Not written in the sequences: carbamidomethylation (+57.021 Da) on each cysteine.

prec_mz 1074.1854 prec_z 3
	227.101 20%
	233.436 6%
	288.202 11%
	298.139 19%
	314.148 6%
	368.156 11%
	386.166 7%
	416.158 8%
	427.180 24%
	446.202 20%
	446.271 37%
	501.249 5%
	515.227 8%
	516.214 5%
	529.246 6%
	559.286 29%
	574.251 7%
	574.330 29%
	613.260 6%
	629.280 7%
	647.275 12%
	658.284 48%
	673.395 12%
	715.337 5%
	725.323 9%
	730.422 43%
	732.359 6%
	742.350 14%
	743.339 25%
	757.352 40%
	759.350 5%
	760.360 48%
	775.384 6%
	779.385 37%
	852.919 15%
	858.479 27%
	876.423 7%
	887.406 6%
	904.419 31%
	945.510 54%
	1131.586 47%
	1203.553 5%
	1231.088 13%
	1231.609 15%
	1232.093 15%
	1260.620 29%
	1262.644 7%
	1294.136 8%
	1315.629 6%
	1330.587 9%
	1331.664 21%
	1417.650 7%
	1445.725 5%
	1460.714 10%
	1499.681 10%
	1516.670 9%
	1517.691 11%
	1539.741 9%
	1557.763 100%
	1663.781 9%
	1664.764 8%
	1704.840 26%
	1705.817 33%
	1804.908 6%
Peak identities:
mz,ion
288.202,y2
446.271,y4
574.330,y5
673.395,y6
730.422,y7
858.479,y8
945.510,y9
1131.586,y10
1260.620,y11
1331.664,y12
1460.714,y13
1557.763,y14
779.385,y14++
1704.840,y15
852.919,y15++
1231.088,y22++
386.166,b4
647.275,b6
760.360,b7
1417.650,b13
1663.781,b15
1539.741,y14-H2O
368.156,b4-H2O
515.227,b5-H2O
516.214,b5-NH3
742.350,b7-H2O
743.339,b7-NH3
1499.681,b14-NH3
732.359,a7
227.101,internal-PE
298.139,internal-PEA
416.158,internal-PTGC
427.180,internal-PEAE
446.202,internal-NPSF
529.246,internal-PTGCL
559.286,internal-PSFNI
613.260,internal-PEAEW
658.284,internal-PTGCLE
1231.609,y22++ isotope
1232.093,y22++ 2nd isotope
1664.764,b15 isotope
1705.817,y15 isotope
Sequence: SNPSFNIPTGCLEVFPEAEWSQGVQGTLR
ID confidence: very strong
Other possibilities: n/a
Elemental formula: C142H214N38O46S
Backbone bonds with an ion: 17 of 28
Species: Homo sapiens
Residues the ladder does not order: S1-S4, F5-N6, P8-E13, G26-T27, L28-R29

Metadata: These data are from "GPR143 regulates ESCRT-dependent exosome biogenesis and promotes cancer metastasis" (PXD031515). The biological material was derived from Homo sapiens. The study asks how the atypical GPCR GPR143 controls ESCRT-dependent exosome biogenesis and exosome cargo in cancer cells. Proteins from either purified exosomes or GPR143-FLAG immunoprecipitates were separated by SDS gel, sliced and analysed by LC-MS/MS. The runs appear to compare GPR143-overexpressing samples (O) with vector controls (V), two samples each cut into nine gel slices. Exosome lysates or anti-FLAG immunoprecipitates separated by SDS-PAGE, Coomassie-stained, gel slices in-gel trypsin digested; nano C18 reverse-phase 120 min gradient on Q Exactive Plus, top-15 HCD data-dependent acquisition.